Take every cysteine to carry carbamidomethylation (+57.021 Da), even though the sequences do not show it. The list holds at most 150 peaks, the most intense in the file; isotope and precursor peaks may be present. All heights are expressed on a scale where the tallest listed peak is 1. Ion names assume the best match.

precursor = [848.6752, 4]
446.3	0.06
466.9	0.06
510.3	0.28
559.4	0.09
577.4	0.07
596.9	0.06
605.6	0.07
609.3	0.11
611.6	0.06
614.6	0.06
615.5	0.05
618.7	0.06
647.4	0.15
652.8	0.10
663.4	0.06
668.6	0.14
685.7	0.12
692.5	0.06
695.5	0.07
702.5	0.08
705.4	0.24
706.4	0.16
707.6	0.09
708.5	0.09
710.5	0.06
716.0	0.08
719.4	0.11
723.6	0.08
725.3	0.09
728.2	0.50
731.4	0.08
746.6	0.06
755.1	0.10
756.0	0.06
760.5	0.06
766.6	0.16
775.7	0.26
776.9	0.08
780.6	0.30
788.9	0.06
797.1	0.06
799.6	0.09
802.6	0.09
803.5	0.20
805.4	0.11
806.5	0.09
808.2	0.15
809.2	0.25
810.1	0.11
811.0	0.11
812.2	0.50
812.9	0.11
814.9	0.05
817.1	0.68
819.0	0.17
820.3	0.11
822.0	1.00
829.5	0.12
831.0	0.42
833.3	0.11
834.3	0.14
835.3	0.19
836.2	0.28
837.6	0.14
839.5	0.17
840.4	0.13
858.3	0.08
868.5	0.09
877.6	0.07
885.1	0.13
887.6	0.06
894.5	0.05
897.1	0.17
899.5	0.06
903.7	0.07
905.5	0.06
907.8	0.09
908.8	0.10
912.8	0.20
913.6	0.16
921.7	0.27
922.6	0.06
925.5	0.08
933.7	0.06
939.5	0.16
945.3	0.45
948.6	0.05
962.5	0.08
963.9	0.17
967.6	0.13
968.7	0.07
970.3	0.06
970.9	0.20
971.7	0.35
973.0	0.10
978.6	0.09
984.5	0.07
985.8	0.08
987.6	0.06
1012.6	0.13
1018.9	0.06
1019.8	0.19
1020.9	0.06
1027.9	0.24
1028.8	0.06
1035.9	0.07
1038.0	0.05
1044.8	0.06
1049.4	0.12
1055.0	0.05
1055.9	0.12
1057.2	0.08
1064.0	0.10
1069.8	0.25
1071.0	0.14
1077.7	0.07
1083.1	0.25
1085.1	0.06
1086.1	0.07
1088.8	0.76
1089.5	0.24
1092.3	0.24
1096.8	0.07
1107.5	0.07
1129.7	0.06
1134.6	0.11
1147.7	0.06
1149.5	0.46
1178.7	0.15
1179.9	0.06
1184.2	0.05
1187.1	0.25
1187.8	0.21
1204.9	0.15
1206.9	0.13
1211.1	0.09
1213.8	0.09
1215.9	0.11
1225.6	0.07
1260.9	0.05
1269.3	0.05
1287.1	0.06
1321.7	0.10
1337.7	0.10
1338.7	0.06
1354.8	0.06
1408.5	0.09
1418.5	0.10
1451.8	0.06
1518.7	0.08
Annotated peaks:
559.4: b5
705.4: y6
719.4: b6
728.2: y19(3+)
820.3: b7
831.0: b15-H2O(2+)
834.3: y7
921.7: y15(2+)
945.3: y24(3+)
962.5: y8
970.9: y16(2+)
1088.8: y28(3+)
1129.7: b19(2+)
1134.6: y10
1149.5: y20(2+)
1187.1: b20(2+)
Best hit: KTETVCTFQDGALVQHQQWDGKESTITRK
Confidence: confident, 99%
Molecular formula: C145H231N43O49S
Intensity explained: 21%
From protein: Fatty acid-binding protein 5 (Fabp5, Q05816)
Location: 82-110
Measured neutral mass: 3390.672 Da

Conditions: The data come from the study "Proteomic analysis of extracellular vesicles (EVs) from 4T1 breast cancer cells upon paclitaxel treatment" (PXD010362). The sample analysed here came from Mus musculus. Sample details: strain: 4T1; material: extracellular vesicles; treatment: vehicle (cremophor); time: 72 h; medium: EV-depleted medium with 5% FBS. Source instrument: LTQ Orbitrap Elite. Low-resolution MS/MS; allow 0.5 m/z on fragment masses.